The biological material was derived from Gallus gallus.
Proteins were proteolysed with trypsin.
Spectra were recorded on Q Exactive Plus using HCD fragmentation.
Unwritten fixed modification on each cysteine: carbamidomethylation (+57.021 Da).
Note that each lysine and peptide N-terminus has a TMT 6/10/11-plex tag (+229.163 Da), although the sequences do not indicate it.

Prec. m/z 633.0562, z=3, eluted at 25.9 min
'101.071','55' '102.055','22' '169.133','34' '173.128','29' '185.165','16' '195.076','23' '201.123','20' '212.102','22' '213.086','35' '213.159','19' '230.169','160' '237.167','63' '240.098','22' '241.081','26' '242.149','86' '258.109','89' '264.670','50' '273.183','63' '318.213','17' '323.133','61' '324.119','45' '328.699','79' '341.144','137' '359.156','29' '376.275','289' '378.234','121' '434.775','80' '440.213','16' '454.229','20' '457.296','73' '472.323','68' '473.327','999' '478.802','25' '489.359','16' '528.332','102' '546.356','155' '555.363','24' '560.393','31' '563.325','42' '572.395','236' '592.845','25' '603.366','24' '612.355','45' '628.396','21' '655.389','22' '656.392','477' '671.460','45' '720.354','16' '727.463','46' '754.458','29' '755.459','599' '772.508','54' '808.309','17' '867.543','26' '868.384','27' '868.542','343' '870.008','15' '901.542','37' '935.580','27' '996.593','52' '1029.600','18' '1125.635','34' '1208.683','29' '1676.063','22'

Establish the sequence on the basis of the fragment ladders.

Given a precursor m/z of 633.0562 and a charge of 3+, the neutral mass equals 1896.147 Da.

y ions in order from the C-terminus, measured from water plus a proton (19.018):
y1 376.275: +357.257 = K(+229.16)
y2 473.327: +97.052 = P
y3 572.395: +99.068 = V
y4 671.460: +99.065 = V
y5 772.508: +101.048 = T
y6 901.542: +129.034 = E
y7 1029.600: +128.058 = Q
Last y ion to whole peptide (MH+): 867.55 = a stretch that the mass alone does not identify

b ions: N-terminus first, starting mass one proton (1.007):
b2 457.296: +456.289 = a gap, perhaps A + R, or L/I + N, or Q + V, after taking off the terminal +229.16
b3 528.332: +71.036 = A
b4 656.392: +128.060 = Q
b5 755.459: +99.067 = V
b6 868.542: +113.083 = L/I
b7 996.593: +128.051 = Q
b8 1125.635: +129.042 = E

Sequence with mass gaps: <gap 456.289>AQVLQETVVPK. I and L are not distinguished.

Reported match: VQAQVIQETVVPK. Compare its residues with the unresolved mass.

(tmt)-VQ accounts for the 456.289 gap (calc. 456.290).
Whole peptide: calculated 1896.145 Da, measured 1896.147.

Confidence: confident, 99%
Assignments: 101.071 immonium Q | 102.055 immonium E | 173.128 internal TV-CO | 185.165 internal VI-CO | 201.123 internal TV | 213.159 internal VI | 230.169 intact tag | 237.167 y(2)(2+) | 240.098 internal QE-H2O | 242.149 internal IQ | 258.109 internal QE | 341.144 internal QET-H2O | 359.156 internal QET | 376.275 y(1) | 457.296 b(2) | 473.327 y(2) | 528.332 b(3) | 555.363 y(3)-NH3 | 572.395 y(3) | 628.396 a(4) | 656.392 b(4) | 671.460 y(4) | 727.463 a(5) | 755.459 b(5) | 772.508 y(5) | 868.542 b(6) | 901.542 y(6) | 996.593 b(7) | 1029.600 y(7) | 1125.635 b(8) | 1208.683 b(9)-H2O